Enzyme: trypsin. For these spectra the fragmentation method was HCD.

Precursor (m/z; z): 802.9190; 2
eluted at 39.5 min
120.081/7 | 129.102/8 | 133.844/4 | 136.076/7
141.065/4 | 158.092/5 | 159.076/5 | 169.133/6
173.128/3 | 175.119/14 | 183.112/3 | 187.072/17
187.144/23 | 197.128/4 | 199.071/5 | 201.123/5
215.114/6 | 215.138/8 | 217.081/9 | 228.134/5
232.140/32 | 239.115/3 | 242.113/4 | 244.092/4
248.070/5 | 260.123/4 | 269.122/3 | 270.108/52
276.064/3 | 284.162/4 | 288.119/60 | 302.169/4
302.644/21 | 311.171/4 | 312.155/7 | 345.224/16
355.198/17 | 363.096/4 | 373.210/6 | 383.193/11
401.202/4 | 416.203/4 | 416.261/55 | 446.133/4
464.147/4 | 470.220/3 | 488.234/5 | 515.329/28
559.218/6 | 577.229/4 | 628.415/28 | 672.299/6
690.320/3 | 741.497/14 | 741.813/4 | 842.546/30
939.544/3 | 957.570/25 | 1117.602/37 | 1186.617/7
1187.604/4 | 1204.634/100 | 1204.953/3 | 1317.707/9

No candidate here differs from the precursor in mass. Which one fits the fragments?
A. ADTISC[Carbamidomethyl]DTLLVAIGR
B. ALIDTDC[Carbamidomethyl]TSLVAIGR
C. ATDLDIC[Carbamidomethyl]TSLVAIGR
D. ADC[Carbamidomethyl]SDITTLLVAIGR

Choice A, ADTISC[Carbamidomethyl]DTLLVAIGR. Counting the matched b and y ions gives 16 for A, 6 for B, 10 for C and 9 for D.

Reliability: confident
Interpreted peaks: 158.092: y1-NH3; 159.076: a2; 173.128: internal IS-CO; 175.119: y1; 183.112: internal IS-H2O; 187.072: b2; 187.144: internal TI-CO; 197.128: internal TI-H2O; 199.071: internal DT-H2O; 201.123: internal IS; 215.114: y2-NH3; 215.138: internal TI; 217.081: internal DT; 232.140: y2; 248.070: internal SC[Carbamidomethyl]; 260.123: a3; 270.108: b3-H2O; 276.064: internal C[Carbamidomethyl]D; 284.162: internal TIS-H2O; 288.119: b3; 302.169: internal TIS; 345.224: y3; 363.096: internal SC[Carbamidomethyl]D; 373.210: a4; 383.193: b4-H2O; 401.202: b4; 416.261: y4; 464.147: internal SC[Carbamidomethyl]DT; 470.220: b5-H2O; 488.234: b5; 515.329: y5; 628.415: y6; 741.497: y7; 842.546: y8; 957.570: y9; 1117.602: y10; 1186.617: y11-H2O; 1187.604: y11-NH3; 1204.634: y11; 1317.707: y12